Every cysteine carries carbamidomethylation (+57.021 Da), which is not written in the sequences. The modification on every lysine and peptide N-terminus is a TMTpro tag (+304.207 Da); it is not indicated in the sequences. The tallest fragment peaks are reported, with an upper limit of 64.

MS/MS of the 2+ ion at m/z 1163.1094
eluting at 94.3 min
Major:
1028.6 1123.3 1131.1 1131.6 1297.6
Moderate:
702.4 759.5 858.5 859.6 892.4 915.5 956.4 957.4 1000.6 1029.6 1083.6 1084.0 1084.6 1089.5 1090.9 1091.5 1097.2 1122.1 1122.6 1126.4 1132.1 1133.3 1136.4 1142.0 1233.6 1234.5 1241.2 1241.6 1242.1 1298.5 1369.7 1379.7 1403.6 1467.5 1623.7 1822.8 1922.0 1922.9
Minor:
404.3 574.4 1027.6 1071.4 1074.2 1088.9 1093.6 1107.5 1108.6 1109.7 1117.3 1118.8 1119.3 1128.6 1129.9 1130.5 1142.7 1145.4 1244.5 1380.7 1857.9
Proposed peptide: VVAQGVGIPEDSIFTM[Oxidation]ADR
Posterior probability: 99%
Precursor error: +1.5 ppm
Intensity explained: 37%
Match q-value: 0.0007
Measured neutral mass: 2324.204 Da
Peak labels:
y11+ 1297.6
b8+ 1028.6
b6+ 858.5
y8+ 956.4
b11+ 1369.7
b7+ 915.5
y13+ 1467.5
b8+ isotope 1029.6
y15+ 1623.7
y11+ isotope 1298.5
b4+ 702.4
y18+ 1922.0
a8+ 1000.6
y17+ 1822.8
b5+ 759.5
y8+ isotope 957.4
b6+ isotope 859.6
y18+ isotope 1922.9
y9+ 1071.4
b3+ 574.4
b1+ 404.3

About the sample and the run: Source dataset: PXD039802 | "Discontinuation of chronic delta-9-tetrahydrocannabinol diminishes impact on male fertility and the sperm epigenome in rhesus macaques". Organism(s): Macaca mulatta. Sample conditions: run type: fraction series; material: seminal fluid; mixed conditions: pre-THC, moderate THC, heavy THC and post-discontinuation samples plus pooled reference. For digestion, trypsin was used. The peptides were measured on Orbitrap Fusion. The fragment scans are low resolution (about ±0.5 m/z).